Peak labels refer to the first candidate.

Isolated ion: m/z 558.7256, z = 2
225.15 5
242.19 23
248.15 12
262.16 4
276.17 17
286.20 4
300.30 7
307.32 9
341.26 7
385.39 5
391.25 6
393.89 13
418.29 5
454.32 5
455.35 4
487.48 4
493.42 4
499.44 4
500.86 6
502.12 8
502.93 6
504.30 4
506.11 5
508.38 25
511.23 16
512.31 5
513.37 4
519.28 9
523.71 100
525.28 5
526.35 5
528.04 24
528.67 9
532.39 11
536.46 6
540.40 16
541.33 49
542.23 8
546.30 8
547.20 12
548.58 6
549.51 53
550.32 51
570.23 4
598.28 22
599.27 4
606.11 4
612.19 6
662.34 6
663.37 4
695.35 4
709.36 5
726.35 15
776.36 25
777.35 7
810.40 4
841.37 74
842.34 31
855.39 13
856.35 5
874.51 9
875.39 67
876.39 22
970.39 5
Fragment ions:
307.32	y_2
454.32	y_3
511.23	y_4
598.28	y_5
726.35	y_6
841.37	y_7
508.38	y_8++
276.17	b_2
391.25	b_3
519.28	b_4
606.11	b_5
810.40	b_7
970.39	b_8
709.36	y_6-NH3
502.12	b_4-NH3
248.15	a_2
549.51	p-H2O++
512.31	y_4 M+1
599.27	y_5 M+1
842.34	y_7 M+1
Top hit: TC[Propionamide]DQSGFC[Carbamidomethyl]K, probability 90%
PTMs: propionamide on C2 and carbamidomethylation on C8
Chemical formula: C44H69N13O17S2
Theoretical neutral mass: 1115.4376 Da
Error: -0.8 ppm
Cleavages seen: 8 of 8
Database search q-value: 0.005
Order not shown by the fragments: none

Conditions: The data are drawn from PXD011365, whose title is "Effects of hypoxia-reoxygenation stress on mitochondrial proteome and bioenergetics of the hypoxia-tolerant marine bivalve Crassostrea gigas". Organism of origin: Magallana gigas. Sample details: material: gill mitochondria; extract: phosphoprotein-enriched mitochondrial proteins. The protease used was trypsin. Dissociation method: CID. Fragment tolerance: 0.5 m/z.